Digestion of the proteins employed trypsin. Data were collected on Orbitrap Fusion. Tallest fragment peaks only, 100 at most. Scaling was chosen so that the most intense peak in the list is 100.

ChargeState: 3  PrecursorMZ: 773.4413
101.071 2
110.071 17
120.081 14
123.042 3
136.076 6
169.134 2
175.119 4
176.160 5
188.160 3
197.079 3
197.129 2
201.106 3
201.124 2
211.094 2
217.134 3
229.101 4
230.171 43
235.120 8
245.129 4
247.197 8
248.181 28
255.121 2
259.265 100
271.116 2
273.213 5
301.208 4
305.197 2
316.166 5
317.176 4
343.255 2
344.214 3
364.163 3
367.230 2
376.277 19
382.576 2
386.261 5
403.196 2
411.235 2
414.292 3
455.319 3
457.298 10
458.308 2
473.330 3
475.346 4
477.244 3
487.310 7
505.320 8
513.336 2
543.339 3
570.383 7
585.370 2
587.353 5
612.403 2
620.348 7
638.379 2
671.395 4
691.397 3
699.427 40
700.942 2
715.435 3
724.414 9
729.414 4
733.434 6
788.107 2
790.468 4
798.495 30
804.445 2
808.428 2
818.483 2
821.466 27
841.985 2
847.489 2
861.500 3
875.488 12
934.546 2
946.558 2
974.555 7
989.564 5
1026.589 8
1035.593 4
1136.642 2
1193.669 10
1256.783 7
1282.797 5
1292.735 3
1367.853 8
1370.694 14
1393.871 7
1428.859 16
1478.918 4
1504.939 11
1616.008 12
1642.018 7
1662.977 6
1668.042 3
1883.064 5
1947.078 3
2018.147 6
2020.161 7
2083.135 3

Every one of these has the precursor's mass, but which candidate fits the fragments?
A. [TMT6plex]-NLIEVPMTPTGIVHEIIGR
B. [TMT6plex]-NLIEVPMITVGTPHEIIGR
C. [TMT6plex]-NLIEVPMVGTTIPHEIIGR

Option C: [TMT6plex]-NLIEVPMVGTTIPHEIIGR. The counts of b and y ions that match are 11 for A, 13 for B and 17 for C.

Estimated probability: 0.99
Matched peaks:
ion	m/z
y1	175.119
y4	458.308
y5	587.353
y6	724.414
y7	821.466
y7 2+	411.235
y8	934.546
y9	1035.593
y10	1136.642
y11	1193.669
y12	1292.735
b1	344.214
b2	457.298
b3	570.383
b4	699.427
b5	798.495
b7	1026.589
y7-NH3	804.445
int(PHE)	364.163
int(IPHE)	477.244
H immonium	110.071
tag ion	230.171